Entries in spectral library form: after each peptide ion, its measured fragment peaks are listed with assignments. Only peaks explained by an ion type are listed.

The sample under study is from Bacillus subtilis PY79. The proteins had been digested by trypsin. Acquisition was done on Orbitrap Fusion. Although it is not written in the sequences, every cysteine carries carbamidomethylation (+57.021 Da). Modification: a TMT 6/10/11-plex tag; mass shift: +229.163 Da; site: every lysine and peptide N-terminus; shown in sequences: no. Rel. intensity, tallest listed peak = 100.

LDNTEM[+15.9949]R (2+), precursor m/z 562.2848
102.055 : 11 (immonium E); 158.093 : 19 (y1-NH3); 175.119 : 68 (y1); 230.171 : 100 (whole tag); 258.157 : 82 (y2-CH4SO); 315.260 : 34 (a1); 322.155 : 8 (y2); 343.255 : 36 (b1)
430.288 : 9 (a2); 458.283 : 83 (b2); 544.331 : 11 (a3); 572.326 : 28 (b3); 602.292 : 75 (y5-CH4SO); 645.379 : 18 (a4); 655.365 : 9 (b4-H2O); 673.375 : 43 (b4)
717.319 : 32 (y6-CH4SO); 774.423 : 53 (a5); 784.406 : 12 (b5-H2O); 802.418 : 100 (b5); 885.456 : 12 (b6-CH4SO); 1123.571 : 46 (parent)
Confidence in the match: near certain, 99%

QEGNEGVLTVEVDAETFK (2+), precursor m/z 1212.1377
120.081 : 3 (immonium F); 230.171 : 100 (whole tag); 358.230 : 24 (b1); 376.277 : 41 (y1); 459.278 : 9 (a2); 487.273 : 20 (b2); 523.347 : 19 (y2); 544.296 : 6 (b3)
624.395 : 21 (y3); 658.340 : 13 (b4); 753.439 : 9 (y4); 759.389 : 8 (a5); 770.357 : 3 (b5-NH3); 787.383 : 19 (b5); 824.477 : 24 (y5); 844.405 : 40 (b6)
915.477 : 19 (a7); 939.506 : 10 (y6); 943.475 : 28 (b7); 1038.569 : 9 (y7); 1056.558 : 15 (b8); 1139.597 : 5 (b9-H2O); 1157.599 : 7 (b9); 1167.617 : 9 (y8)
1256.674 : 4 (b10); 1367.726 : 6 (y10); 1385.717 : 7 (b11)
Confidence in the match: near certain, 99%